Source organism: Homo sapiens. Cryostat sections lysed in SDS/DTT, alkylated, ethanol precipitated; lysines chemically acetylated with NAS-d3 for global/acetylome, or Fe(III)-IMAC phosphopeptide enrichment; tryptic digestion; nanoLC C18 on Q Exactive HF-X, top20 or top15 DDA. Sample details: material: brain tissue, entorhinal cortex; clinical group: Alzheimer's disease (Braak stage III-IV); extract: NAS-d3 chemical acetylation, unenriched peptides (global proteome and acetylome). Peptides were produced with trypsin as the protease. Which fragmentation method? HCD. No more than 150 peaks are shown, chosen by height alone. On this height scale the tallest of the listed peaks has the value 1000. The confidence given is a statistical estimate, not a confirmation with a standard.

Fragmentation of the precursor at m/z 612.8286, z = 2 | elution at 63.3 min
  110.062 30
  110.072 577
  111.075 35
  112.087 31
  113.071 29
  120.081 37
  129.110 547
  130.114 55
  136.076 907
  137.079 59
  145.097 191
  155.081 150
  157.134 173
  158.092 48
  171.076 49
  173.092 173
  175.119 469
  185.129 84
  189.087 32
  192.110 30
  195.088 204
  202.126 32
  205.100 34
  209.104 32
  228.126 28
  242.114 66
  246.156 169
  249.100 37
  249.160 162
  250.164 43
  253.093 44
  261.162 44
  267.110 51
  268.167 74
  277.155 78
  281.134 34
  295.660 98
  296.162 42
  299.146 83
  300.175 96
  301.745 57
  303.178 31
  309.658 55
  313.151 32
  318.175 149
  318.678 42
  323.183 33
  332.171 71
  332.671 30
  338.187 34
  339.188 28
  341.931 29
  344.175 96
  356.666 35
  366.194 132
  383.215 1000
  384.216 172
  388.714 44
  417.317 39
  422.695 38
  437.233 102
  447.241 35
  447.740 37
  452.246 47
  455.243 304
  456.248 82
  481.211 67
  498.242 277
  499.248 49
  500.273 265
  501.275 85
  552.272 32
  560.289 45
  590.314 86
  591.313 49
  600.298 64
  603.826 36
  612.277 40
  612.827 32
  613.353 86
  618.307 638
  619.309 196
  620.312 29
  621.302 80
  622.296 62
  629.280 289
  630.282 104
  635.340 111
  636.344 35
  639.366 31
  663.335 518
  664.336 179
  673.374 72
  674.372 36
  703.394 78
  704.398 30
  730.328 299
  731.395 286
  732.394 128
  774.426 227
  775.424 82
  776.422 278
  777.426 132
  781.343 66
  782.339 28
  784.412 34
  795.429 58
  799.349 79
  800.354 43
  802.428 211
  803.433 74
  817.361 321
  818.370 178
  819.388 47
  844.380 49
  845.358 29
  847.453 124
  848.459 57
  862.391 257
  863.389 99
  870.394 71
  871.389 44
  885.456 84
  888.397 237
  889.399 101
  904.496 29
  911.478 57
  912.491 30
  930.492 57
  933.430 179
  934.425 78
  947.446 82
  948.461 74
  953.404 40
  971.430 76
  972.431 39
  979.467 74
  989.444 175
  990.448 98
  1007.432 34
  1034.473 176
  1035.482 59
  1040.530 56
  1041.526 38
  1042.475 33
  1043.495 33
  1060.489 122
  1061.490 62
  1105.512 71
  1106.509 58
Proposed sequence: AIEHTLQWAR (confidence 0.70); AIEHTIQWAR (confidence 0.15)
I/L variants: identical fragment masses.
Identified fragments (first sequence): 110.072 = immonium H; 111.075 = immonium H isotope; 112.087 = immonium R-NH3; 157.134 = a2; 158.092 = y1-NH3; 175.119 = y1; 185.129 = b2; 246.156 = y2; 447.241 = y7-H2O 2+; 447.740 = y7-NH3 2+; 552.272 = b5; 560.289 = y4; 603.826 = prec-H2O 2+; 612.827 = prec 2+; 673.374 = y5; 674.372 = y5 isotope; 774.426 = y6; 775.424 = y6 isotope; 911.478 = y7; 1040.530 = y8; 1041.526 = y8 isotope